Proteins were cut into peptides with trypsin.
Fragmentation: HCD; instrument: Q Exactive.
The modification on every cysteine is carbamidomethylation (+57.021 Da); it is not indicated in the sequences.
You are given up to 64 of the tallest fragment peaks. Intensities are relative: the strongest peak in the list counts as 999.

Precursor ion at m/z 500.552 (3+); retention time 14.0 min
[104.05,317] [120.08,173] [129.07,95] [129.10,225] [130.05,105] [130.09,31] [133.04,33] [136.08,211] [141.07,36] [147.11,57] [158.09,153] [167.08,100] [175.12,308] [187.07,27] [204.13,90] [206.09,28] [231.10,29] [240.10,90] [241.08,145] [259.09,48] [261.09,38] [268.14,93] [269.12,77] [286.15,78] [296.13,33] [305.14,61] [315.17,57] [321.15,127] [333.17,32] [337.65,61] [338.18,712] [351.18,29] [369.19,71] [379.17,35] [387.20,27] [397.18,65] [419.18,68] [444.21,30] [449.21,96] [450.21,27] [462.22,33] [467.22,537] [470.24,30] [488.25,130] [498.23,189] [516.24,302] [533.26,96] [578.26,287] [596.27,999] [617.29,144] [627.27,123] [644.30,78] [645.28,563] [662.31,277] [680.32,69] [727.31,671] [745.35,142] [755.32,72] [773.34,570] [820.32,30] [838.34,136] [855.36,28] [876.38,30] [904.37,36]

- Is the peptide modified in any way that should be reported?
  No.

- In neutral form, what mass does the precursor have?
  The calculation (m/z − 1.00728) × 3 returns 1498.634 Da.

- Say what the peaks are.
  175.12: y(1), 338.18: y(2), 467.22: y(3), 596.27: y(4), 727.31: y(5), 855.36: y(6), 286.15: b(2), 387.20: b(3), 516.24: b(4), 645.28: b(5), 773.34: b(6), 904.37: b(7), 158.09: y(1)-NH3, 321.15: y(2)-NH3, 449.21: y(3)-H2O, 578.26: y(4)-H2O, 838.34: y(6)-NH3, 419.18: y(6)-H2O^2, 268.14: b(2)-H2O, 269.12: b(2)-NH3, 369.19: b(3)-H2O, 498.23: b(4)-H2O, 627.27: b(5)-H2O, 755.32: b(6)-H2O, 488.25: a(4), 617.29: a(5), 745.35: a(6), 231.10: internal-TE, 241.08: internal-EE-H2O, 259.09: internal-EE, 261.09: internal-ME, 104.05: imm(M), 136.08: imm(Y)

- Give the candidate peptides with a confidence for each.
  ERTEEQMEEYR (0.99)
Likely also present: ADDKETCFAEEGK (3+), giving 147.11: y(1), 187.07: b(2), 204.13: y(2), 333.17: y(3), 462.22: y(4), 533.26: y(5), 680.32: y(6)